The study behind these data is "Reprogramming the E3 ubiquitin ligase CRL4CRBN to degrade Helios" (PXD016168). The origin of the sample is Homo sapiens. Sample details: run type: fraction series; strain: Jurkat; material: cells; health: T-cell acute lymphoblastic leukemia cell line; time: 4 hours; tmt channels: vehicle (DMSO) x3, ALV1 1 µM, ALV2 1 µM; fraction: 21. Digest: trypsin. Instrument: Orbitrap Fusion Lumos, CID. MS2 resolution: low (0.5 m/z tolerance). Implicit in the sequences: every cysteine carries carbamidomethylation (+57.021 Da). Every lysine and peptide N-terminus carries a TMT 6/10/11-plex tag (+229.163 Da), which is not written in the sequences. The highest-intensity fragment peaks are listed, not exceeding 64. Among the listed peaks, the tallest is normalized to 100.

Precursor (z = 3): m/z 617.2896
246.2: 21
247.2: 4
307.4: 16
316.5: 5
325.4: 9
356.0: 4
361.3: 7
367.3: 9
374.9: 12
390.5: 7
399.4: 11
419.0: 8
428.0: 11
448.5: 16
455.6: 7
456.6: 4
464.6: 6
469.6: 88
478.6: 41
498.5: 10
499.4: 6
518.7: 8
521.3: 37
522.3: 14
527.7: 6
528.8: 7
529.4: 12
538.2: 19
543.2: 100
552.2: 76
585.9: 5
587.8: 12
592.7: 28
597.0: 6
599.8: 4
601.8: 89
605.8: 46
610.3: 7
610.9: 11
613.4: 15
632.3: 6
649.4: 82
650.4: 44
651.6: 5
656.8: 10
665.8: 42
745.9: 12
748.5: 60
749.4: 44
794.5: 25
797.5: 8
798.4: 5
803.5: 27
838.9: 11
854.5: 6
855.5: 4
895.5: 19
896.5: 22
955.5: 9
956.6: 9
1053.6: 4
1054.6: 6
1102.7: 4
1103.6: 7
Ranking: {"HMDPSGTFVQCDAR": "99%"}
Modified residues: only the fixed ones; Monoisotopic mass: 1848.8450 Da; Mass error: +1.1 ppm; Bond coverage: 11 of 13; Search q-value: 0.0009; Protein match: Proteasome subunit alpha type-5 (PSMA5, P28066); Neutral mass: 1848.847 Da; Termini: one end was not made by the enzyme; Stretches of unproven order: M2-D3, A13-R14
Ion assignments: [(246.2, "y2"), (361.3, "y3"), (521.3, "y4"), (649.4, "y5"), (325.4, "y5(2+)"), (748.5, "y6"), (374.9, "y6(2+)"), (895.5, "y7"), (448.5, "y7(2+)"), (1053.6, "y9"), (367.3, "b1"), (613.4, "b3"), (307.4, "b3(2+)"), (356.0, "b4(2+)"), (797.5, "b5"), (399.4, "b5(2+)"), (854.5, "b6"), (428.0, "b6(2+)"), (955.5, "b7"), (478.6, "b7(2+)"), (1102.7, "b8"), (552.2, "b8(2+)"), (601.8, "b9(2+)"), (665.8, "b10(2+)"), (632.3, "y5-NH3"), (522.3, "y4 M+1"), (650.4, "y5 M+1"), (798.4, "b5 M+1")]